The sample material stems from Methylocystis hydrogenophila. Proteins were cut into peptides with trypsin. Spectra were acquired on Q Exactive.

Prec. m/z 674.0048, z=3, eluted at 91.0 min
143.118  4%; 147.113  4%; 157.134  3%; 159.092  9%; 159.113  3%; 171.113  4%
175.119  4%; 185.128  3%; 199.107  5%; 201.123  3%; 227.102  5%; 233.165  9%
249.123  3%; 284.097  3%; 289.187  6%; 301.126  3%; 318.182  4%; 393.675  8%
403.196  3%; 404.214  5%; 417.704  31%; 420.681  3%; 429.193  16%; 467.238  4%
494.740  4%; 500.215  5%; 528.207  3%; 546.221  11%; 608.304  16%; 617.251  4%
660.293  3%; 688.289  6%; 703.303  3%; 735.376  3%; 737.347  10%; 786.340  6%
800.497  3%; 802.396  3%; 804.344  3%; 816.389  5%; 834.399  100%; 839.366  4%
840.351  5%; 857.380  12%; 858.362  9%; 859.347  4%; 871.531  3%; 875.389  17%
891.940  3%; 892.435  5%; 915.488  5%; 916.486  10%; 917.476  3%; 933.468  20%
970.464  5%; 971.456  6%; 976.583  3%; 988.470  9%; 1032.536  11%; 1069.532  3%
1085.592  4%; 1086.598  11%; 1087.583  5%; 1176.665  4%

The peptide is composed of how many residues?
19 amino acid residues.

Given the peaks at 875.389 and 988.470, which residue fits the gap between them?
The match is leucine or isoleucine (L/I): gap 113.081, residue mass 113.084.

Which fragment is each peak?
ion	m/z
y1	147.113
y3	289.187
y4	404.214
y6	608.304
y7	737.347
y8	834.399
y8++	417.704
y9	933.468
y9++	467.238
y10	1032.536
b2	301.126
b6	703.303
b8	875.389
b9	988.470
y2-NH3	201.123
y8-H2O	816.389
b7-H2O	786.340
b8-H2O	857.380
b8-NH3	858.362
b9-H2O	970.464
b9-NH3	971.456
b10-H2O	1069.532
int AI-CO	157.134
int AI	185.128
int PE-CO	199.107
int PE	227.102
int PEGFD	546.221
W immonium	159.092

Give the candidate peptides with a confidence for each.
1) WNSDTVTAIVVPEGFDAAK (0.99)

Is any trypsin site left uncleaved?
It has none.

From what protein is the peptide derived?
Serine--glyoxylate aminotransferase (LMG27198_36260, A0A9W6GX41, Methylocystis echinoides), residues 302 to 320 (not unique: other genes encoding it, 1).